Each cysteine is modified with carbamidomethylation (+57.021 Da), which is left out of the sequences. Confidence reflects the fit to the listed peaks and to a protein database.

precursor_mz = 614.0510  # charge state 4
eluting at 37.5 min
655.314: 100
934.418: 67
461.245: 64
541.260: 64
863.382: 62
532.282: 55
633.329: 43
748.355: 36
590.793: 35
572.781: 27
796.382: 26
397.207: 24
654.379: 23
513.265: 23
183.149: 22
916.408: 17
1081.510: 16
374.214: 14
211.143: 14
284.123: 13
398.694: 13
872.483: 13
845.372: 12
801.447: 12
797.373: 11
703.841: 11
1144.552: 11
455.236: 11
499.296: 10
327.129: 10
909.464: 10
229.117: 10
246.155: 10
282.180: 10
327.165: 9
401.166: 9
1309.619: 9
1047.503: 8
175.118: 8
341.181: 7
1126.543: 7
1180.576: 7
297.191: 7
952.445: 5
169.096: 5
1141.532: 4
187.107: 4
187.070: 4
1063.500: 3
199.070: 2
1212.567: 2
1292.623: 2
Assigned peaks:
175.118  y(1) +R
246.155  y(2) +A
374.214  y(3) +Q
461.245  y(4) +S
532.282  y(5) +A
633.329  y(6) +T
748.355  y(7) +D
863.382  y(8) +D
934.418  y(9) +A
1047.503  y(10) +L
1144.552  y(11) +P
572.781  y(11)^2
169.096  b(2) +PA
297.191  b(3) +K
513.265  b(5) +TD
341.181  b(7)^2 +PA
796.382  b(8) +D
398.694  b(8)^2
909.464  b(9) +L
455.236  b(9)^2
1081.510  b(11) +GD
541.260  b(11)^2
1180.576  b(12) +V
590.793  b(12)^2
1309.619  b(13) +E
655.314  b(13)^2
703.841  b(14)^2 +P
845.372  y(8)-H2O
916.408  y(9)-H2O
1126.543  y(11)-H2O
1063.500  b(11)-H2O
952.445  b(19)-H2O^2
183.149  int. PL-CO
187.070  int. AD
211.143  int. PL
229.117  int. DL
282.180  int. PLA
284.123  int. DPA
397.207  int. PADL
401.166  int. DLGD
Match: PAKTDPADLGDVEPLADDTASQAR (very high, 99%)
Modified residues: none | Elemental formula: C102H165N29O41 | Mass error: +1.3 ppm | Share of listed intensity explained: 90% | Bonds covered: 19 of 23 | Observed mass: 2452.175 Da | Order not shown by the fragments: P1-A2, T4-D5, P6-A7, G10-D11

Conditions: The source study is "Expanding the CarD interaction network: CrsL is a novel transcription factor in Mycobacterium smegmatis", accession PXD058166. Organism of origin: Mycolicibacterium smegmatis. Experimental condition: material: cells; genotype: CarD-FLAG; treatment: anhydrotetracycline induction; dose: 1 ng/mL anhydrotetracycline; time: exponential phase (6 h); medium: Middlebrook 7H9 with 0.2% glycerol and 0.05% Tween 80; extract: anti-FLAG immunoprecipitation eluate. Digestion enzyme: trypsin. The fragmentation method was HCD, and the measurements were made on Orbitrap Fusion Lumos.